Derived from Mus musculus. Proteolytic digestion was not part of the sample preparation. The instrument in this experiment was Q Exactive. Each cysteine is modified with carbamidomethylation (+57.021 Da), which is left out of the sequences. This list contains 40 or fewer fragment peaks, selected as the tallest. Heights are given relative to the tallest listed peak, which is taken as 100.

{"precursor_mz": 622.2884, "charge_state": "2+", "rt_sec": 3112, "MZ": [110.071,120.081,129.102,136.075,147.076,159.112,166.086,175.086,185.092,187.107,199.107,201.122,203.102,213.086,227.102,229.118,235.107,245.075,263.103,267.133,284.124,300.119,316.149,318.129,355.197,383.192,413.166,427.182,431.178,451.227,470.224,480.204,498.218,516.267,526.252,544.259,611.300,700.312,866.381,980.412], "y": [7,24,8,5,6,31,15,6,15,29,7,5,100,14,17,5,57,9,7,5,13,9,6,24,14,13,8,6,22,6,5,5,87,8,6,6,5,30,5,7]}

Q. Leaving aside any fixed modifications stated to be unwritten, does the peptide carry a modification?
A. Modifications to report: none.

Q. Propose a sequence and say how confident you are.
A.
1. SVEDLPEGVDPS [99%]

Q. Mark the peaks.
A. a2 (159.112), y2-18 (185.092), b2 (187.107), int. PE-28 (199.107), int. VE-28 (201.122), y2 (203.102), int. DP (213.086), int. PE (227.102), int. VE (229.118), int. ED (245.075), int. PEG (284.124), y3-18 (300.119), b3 (316.149), y3 (318.129), int. PEGV (383.192), b4-18 (413.166), b4 (431.178), int. PEGVD (498.218), a5 (516.267), b5-18 (526.252), b5 (544.259), y7 (700.312)

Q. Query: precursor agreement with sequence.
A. The theoretical value, m/z 622.2881, yields a relative error of +0.5 ppm.

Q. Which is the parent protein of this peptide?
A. Villin-1 (Vil1, Q62468), residues 776 to 787.